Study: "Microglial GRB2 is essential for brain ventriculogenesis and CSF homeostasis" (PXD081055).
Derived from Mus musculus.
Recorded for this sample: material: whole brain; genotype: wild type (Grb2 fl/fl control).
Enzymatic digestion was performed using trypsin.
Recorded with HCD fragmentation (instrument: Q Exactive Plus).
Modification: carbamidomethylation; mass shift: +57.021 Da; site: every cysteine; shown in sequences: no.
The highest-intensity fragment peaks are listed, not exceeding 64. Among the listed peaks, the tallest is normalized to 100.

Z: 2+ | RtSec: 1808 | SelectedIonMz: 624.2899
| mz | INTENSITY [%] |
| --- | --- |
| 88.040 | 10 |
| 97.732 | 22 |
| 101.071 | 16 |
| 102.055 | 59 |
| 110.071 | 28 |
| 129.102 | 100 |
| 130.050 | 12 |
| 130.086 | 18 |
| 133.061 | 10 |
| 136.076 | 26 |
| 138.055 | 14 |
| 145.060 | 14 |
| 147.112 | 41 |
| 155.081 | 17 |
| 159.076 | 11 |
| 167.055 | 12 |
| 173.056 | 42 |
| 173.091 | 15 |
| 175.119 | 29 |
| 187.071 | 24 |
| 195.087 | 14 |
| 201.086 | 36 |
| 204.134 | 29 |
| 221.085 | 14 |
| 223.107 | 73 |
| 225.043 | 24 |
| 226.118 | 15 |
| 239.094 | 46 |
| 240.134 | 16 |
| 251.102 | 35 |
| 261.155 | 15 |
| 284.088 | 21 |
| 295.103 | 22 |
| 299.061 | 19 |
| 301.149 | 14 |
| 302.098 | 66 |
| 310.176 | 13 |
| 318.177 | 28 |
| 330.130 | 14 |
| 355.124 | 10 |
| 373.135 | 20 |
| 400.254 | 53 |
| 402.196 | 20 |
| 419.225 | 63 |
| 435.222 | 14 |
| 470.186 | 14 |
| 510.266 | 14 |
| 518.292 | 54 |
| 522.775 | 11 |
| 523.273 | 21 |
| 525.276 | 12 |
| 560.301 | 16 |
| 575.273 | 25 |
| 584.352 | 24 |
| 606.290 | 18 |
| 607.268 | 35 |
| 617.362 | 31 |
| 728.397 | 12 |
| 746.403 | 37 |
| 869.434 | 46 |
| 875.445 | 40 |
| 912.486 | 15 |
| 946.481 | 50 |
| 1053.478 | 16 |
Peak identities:
a1 88.040
imm. E 102.055
y1-H2O 129.102
y1-NH3 130.086
a2 145.060
y1 147.112
b2 173.056
y2 204.134
b3-H2O 284.088
y3-NH3 301.149
b3 302.098
y3 318.177
int EAE 330.130
b4-H2O 355.124
b4 373.135
y4-NH3 402.196
y4 419.225
y5 518.292
y6 617.362
y7-H2O 728.397
y7 746.403
y8 875.445
y9 946.481
Candidate: DGEAEEVVTNGK
ID confidence: confident, 99%
Alternatives: n/a
Mods: none; Elemental formula: C50H82N14O23; Monoisotopic mass: 1246.5677 Da; Observed mass: 1246.565 Da; Residues the ladder does not order: D1-G2